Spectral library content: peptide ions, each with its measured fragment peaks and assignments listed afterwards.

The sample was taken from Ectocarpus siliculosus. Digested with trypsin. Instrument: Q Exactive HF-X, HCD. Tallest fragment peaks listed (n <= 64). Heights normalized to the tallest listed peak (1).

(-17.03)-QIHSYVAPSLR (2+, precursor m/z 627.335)
102.06: 0.19 / 110.07: 0.69 Imm-H / 120.08: 0.36 / 123.12: 0.39 / 129.10: 0.34 / 136.08: 0.27 Imm-Y / 147.06: 0.15 / 147.11: 0.21 /
173.06: 0.12 / 175.12: 0.49 y1 / 186.09: 0.11 / 202.11: 1.00 / 230.08: 0.79 / 244.17: 0.31 / 256.10: 0.11 / 273.12: 0.11 /
284.19: 0.26 / 284.68: 0.13 / 285.19: 0.16 / 301.11: 0.42 / 312.18: 0.14 / 327.13: 0.20 / 334.19: 0.18 a3 / 354.14: 0.14 /
362.18: 0.52 b3 / 369.19: 0.11 / 372.15: 0.24 / 385.23: 0.11 / 398.17: 0.11 / 425.77: 0.15 / 426.28: 0.35 / 431.20: 0.12 b4-H2O /
443.18: 0.15 / 449.21: 0.31 b4 / 467.23: 0.36 / 472.29: 0.27 y4 / 474.74: 0.12 b9-H2O(2+) / 475.23: 0.17 / 485.29: 0.17 / 506.27: 0.13 y9-H2O(2+) /
515.28: 0.17 y9(2+) / 526.83: 0.38 / 543.33: 0.36 y5 / 572.33: 0.24 / 576.28: 0.15 / 585.28: 0.12 / 594.27: 0.14 b5-H2O / 612.28: 0.11 b5 /
618.33: 0.16 precursor-H2O(2+) / 642.39: 0.31 y6 / 685.41: 0.13 / 711.34: 0.10 b6 / 717.31: 0.13 / 742.44: 0.55 / 805.46: 0.28 y7 / 813.47: 0.60 /
836.40: 0.14 / 884.51: 0.57 / 892.49: 0.42 y8 / 932.43: 0.12 / 933.45: 0.20 / 948.44: 0.17 / 955.55: 0.40 / 969.58: 0.13
Confidence in the match: near certain, 99%

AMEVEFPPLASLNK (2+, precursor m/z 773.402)
110.07: 0.10 / 120.08: 0.50 Imm-F / 127.09: 0.19 / 129.10: 0.26 y1-H2O / 130.09: 0.06 y1-NH3 / 136.08: 0.61 / 143.12: 0.06 / 147.11: 0.13 y1 /
159.09: 0.07 / 171.11: 0.06 / 173.09: 0.06 / 175.09: 0.32 a2 / 175.12: 0.20 / 183.11: 0.10 int SL-H2O / 185.16: 0.09 / 201.09: 0.06 /
201.12: 0.19 int SL / 202.11: 0.07 / 203.08: 0.45 b2 / 211.11: 0.07 int EV-H2O / 213.16: 0.07 / 229.12: 0.16 int EV / 232.14: 0.08 / 261.09: 0.09 int ME /
261.16: 0.06 y2 / 277.12: 0.07 int EF / 283.14: 0.07 / 286.14: 0.07 / 292.13: 0.08 / 300.16: 0.06 / 320.13: 0.06 / 332.13: 0.44 b3 /
340.15: 0.06 int EVE-H2O / 358.16: 0.07 int EVE / 360.16: 0.08 int MEV / 403.20: 0.06 a4 / 420.26: 0.07 y8(2+) / 431.20: 0.10 b4 / 461.27: 0.10 y4 / 466.24: 0.14 /
532.32: 0.07 y5 / 560.24: 0.09 b5 / 562.25: 0.06 / 577.27: 0.06 / 594.30: 0.19 / 595.31: 0.07 / 688.34: 0.08 / 705.33: 0.07 /
722.36: 0.19 / 736.82: 0.11 / 742.46: 0.08 y7 / 754.83: 0.06 / 822.47: 0.06 y8-NH3 / 839.50: 1.00 y8 / 885.42: 0.27 / 934.38: 0.09 /
953.55: 0.07 / 986.57: 0.32 y9 / 998.51: 0.06 / 1030.46: 0.06 / 1055.53: 0.07 / 1115.61: 0.20 y10 / 1170.55: 0.23 / 1214.69: 0.10 y11
Confidence in the match: near certain, 99%